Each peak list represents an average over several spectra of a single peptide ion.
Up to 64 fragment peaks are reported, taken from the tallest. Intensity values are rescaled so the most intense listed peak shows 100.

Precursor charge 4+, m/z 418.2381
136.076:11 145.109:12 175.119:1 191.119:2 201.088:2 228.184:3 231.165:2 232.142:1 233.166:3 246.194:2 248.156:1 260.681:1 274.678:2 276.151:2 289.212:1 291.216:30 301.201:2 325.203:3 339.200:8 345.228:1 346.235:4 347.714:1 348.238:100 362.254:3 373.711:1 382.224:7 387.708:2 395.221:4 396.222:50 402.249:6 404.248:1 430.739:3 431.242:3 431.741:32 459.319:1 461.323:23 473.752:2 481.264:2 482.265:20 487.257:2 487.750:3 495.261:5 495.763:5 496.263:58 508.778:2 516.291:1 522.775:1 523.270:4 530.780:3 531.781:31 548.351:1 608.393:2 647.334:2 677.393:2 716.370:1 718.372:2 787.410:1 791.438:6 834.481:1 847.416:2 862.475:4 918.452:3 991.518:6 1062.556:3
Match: (itraq4)-MK(itraq4)ENAEAFLGK(itraq4) (confidence 99%)
Mods: an iTRAQ 4-plex tag on the N-terminus, an iTRAQ 4-plex tag on K2 and an iTRAQ 4-plex tag on K11
Formula: C66[13C]9H124N17[15N]3O20S
Theoretical neutral mass: 1668.9234 Da
Identified fragments: 348.238 (y2), 496.263 (b6²⁺), 396.222 (b4²⁺), 431.741 (b5²⁺), 531.781 (b7²⁺), 291.216 (y1), 461.323 (y3), 145.109 (tag ion), 339.200 (b3²⁺), 791.438 (b4), 402.249 (internal K(itraq4)E), 991.518 (b6), 523.270 (b7-NH3²⁺), 862.475 (b5), 487.750 (b6-NH3²⁺), 1062.556 (b7), 387.708 (b4-NH3²⁺), 274.678 (b2²⁺), 677.393 (b3), 608.393 (y4), 231.165 (y3²⁺), 201.088 (internal AE), 487.257 (b6-H2O²⁺), 276.151 (b1), 548.351 (b2), 522.775 (b7-H2O²⁺), 834.481 (a5), 248.156 (a1), 516.291 (internal K(itraq4)EN)

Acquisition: Sample source (organism): Plasmodium falciparum. The fragments were produced by HCD.